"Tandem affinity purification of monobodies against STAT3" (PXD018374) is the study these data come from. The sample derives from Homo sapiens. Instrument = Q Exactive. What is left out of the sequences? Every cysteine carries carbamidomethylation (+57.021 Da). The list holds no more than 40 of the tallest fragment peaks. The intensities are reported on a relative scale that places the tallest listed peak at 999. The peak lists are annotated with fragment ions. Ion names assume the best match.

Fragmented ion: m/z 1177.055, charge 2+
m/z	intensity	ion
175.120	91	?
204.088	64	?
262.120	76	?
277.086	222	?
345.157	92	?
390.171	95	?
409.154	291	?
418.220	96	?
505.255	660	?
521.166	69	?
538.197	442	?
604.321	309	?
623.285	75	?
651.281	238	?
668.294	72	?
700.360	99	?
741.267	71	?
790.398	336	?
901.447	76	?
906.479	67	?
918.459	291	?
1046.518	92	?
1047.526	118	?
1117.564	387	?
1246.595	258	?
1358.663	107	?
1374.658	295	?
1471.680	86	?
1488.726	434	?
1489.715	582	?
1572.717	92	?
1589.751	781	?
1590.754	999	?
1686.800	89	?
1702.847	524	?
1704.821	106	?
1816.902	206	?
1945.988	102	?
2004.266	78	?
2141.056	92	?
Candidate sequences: no confident match
Neutral mass: 2352.095 Da